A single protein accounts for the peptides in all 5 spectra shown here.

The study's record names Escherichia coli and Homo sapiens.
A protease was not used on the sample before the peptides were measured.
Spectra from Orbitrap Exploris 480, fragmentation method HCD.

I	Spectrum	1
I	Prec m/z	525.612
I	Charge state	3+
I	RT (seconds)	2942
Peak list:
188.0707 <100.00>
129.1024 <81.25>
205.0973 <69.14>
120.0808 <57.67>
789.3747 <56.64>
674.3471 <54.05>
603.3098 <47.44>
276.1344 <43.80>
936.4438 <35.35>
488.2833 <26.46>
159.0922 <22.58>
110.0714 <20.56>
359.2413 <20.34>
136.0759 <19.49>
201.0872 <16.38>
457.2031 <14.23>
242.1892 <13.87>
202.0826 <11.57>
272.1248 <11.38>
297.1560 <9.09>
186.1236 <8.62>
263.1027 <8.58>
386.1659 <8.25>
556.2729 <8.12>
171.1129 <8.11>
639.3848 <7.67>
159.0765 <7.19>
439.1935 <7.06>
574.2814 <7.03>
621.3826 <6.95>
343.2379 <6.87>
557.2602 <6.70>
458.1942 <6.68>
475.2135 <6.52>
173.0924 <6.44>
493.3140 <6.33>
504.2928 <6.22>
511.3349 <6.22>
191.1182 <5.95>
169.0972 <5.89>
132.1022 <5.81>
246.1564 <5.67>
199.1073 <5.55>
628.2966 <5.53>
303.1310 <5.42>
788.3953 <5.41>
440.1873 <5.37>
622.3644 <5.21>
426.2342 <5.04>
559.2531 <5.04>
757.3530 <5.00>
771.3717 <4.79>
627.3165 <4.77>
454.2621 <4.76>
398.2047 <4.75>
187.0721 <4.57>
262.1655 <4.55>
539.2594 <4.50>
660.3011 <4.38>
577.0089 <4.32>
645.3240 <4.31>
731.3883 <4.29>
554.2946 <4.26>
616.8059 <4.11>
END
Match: LKTPAQFDADELRA [99%]
Fragment assignments: 120.0808 imm. F, 789.3747 y7, 674.3471 y6, 603.3098 y5, 936.4438 y8, 488.2833 y4, 359.2413 y3, 242.1892 b2, 297.1560 internal PAQ, 639.3848 b6, 343.2379 b3, 493.3140 b5-H2O, 246.1564 y2, 559.2531 internal PAQFD, 771.3717 y7-H2O, 398.2047 internal TPAQ, 616.8059 y11(2+)

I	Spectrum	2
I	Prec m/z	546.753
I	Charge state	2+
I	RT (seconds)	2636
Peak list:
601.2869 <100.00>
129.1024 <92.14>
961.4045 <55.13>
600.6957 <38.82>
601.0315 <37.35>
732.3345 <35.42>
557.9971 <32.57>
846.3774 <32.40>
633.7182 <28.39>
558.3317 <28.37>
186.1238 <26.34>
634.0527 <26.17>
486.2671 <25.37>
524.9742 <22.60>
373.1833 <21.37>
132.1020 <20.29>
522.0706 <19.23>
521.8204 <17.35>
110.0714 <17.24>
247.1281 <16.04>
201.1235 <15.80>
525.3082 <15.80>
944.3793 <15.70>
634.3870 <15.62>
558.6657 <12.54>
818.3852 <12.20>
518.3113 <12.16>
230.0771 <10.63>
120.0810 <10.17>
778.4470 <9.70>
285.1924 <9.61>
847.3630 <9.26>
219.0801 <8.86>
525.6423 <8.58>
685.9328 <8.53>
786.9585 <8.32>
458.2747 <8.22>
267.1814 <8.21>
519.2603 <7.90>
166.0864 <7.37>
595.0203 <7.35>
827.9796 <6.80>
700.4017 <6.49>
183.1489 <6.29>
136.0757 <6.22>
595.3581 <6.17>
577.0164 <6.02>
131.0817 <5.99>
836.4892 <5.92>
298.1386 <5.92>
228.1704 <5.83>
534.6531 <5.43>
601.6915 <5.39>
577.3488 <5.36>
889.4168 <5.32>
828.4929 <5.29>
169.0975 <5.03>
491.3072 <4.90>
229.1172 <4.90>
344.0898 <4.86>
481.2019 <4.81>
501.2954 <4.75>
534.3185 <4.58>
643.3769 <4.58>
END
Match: RSEIDMNDI [99%]
Fragment assignments: 961.4045 b8, 732.3345 b6, 846.3774 b7, 486.2671 b4, 373.1833 b3, 132.1020 y1, 247.1281 y2, 944.3793 b8-NH3, 818.3852 a7, 458.2747 a4, 229.1172 y2-H2O, 481.2019 b8(2+)

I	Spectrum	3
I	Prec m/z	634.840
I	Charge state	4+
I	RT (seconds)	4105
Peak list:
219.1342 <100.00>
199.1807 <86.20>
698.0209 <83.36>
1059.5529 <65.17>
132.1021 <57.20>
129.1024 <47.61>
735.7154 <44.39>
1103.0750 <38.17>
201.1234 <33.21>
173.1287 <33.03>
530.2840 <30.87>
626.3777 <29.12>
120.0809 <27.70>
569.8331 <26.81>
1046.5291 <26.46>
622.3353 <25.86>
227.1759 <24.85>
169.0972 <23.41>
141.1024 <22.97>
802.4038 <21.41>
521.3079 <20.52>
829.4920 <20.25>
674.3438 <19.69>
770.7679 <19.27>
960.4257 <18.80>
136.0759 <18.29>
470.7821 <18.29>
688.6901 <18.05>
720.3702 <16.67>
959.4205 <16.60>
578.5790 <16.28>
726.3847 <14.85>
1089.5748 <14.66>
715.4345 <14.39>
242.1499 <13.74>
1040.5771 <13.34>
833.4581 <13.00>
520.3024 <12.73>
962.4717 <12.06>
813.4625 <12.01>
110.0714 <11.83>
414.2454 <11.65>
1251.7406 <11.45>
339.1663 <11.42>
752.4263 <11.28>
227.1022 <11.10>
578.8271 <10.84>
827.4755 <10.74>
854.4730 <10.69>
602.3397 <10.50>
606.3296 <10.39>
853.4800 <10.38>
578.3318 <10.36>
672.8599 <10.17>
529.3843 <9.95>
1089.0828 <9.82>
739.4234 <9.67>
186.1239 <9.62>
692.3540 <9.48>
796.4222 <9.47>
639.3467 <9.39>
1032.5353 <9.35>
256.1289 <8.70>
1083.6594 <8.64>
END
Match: KRDLAKDITSDTSGDFRNALLSL [99%]
Fragment assignments: 219.1342 y2, 698.0209 b19(3+), 132.1021 y1, 735.7154 b20(3+), 1103.0750 b20(2+), 201.1234 y2-H2O, 120.0809 imm. F, 1046.5291 b19(2+), 622.3353 b11(2+), 802.4038 b15(2+), 521.3079 b9(2+), 674.3438 b18(3+), 470.7821 b8(2+), 414.2454 b7(2+), 827.4755 b7, 672.8599 b12(2+)

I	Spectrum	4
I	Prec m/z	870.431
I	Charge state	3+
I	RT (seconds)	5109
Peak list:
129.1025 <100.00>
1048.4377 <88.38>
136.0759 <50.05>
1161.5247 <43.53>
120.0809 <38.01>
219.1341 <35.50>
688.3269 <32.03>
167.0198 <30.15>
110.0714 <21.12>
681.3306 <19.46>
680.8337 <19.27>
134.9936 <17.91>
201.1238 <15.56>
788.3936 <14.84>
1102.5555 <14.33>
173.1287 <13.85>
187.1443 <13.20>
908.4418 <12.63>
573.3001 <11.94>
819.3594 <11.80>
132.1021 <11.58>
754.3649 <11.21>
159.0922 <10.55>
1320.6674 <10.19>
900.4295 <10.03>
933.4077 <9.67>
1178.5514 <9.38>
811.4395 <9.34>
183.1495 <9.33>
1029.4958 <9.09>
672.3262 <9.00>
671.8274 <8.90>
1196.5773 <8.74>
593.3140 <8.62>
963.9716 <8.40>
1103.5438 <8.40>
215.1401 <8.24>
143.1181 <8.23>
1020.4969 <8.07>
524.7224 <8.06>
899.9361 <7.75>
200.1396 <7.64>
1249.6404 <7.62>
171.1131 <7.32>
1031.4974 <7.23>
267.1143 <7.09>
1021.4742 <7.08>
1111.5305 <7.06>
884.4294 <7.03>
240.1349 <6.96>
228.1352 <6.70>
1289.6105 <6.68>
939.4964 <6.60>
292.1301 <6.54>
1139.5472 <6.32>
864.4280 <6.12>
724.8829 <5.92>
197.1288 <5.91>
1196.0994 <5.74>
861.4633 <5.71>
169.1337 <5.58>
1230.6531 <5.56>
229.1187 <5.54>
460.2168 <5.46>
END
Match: SRSEIDMNDIKAFYQKMYGISL [99%]
Fragment assignments: 1048.4377 b9, 136.0759 imm. Y, 1161.5247 b10, 120.0809 imm. F, 219.1341 y2, 688.3269 b6, 681.3306 b12(2+) iso1, 680.8337 b12(2+), 201.1238 y2-H2O, 1102.5555 y9, 573.3001 b5, 819.3594 b7, 132.1021 y1, 754.3649 b13(2+), 1320.6674 y11, 933.4077 b8, 811.4395 y7, 1029.4958 b17(2+), 672.3262 b12-NH3(2+), 671.8274 b12-H2O(2+), 963.9716 b16(2+), 143.1181 internal GI-CO, 1020.4969 b17-H2O(2+), 524.7224 b9(2+), 899.9361 b15(2+), 200.1396 internal KA, 1249.6404 y10, 171.1131 internal GI, 1289.6105 b11, 939.4964 y8, 292.1301 internal YQ, 1139.5472 b19(2+), 864.4280 prec-H2O(3+), 724.8829 y12(2+), 229.1187 internal ID, 460.2168 b4

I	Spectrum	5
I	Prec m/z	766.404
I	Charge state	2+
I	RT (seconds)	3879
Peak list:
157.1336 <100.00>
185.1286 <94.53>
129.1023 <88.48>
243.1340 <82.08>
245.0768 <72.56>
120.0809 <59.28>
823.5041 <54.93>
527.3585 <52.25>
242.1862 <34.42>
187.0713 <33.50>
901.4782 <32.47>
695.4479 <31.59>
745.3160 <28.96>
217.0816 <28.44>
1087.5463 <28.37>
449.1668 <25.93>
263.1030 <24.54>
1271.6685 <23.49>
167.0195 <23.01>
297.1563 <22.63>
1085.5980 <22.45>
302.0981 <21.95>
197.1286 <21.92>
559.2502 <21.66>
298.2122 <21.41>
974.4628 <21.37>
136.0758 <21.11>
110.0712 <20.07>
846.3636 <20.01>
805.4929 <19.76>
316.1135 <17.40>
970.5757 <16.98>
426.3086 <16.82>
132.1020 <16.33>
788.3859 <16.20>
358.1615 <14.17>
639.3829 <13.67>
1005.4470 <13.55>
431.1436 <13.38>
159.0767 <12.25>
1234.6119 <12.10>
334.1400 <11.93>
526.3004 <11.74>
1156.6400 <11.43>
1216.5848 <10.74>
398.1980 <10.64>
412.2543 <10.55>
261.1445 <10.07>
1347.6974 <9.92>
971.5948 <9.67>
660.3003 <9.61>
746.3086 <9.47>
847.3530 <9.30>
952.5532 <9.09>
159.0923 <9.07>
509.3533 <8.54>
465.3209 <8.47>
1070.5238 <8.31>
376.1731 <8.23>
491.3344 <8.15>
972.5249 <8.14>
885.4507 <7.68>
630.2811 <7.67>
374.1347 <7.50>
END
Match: ALLKTPAQFDADEL [99%]
Fragment assignments: 157.1336 a2, 185.1286 b2, 243.1340 y2-H2O, 245.0768 internal DE, 120.0809 imm. F, 823.5041 b8, 527.3585 b5, 242.1862 internal LK, 187.0713 internal DA, 695.4479 b7, 217.0816 internal DE-CO, 449.1668 internal FDAD, 263.1030 internal FD, 1271.6685 b12, 297.1563 internal PAQ, 1085.5980 b10, 302.0981 internal DAD, 559.2502 internal PAQFD, 298.2122 b3, 805.4929 b8-H2O, 316.1135 internal ADE, 970.5757 b9, 426.3086 b4, 132.1020 y1, 358.1615 y3-H2O, 1005.4470 y9, 431.1436 internal DADE, 159.0767 internal DA-CO, 1234.6119 y11, 334.1400 internal FDA, 1156.6400 b11, 1216.5848 y11-H2O, 412.2543 b8(2+), 261.1445 y2, 1347.6974 y12, 952.5532 b9-H2O, 509.3533 b5-H2O, 376.1731 y3

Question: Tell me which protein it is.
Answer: Annexin A1 (ANXA1, P04083, Homo sapiens).

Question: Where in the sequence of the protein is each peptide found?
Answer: ALLKTPAQFDADEL (110-123), LKTPAQFDADELRA (112-125), KRDLAKDITSDTSGDFRNALLSL (161-183), SRSEIDMNDIKAFYQKMYGISL (302-323), RSEIDMNDI (303-311).

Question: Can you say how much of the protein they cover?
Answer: Sequence coverage: 61/346 residues, 18%.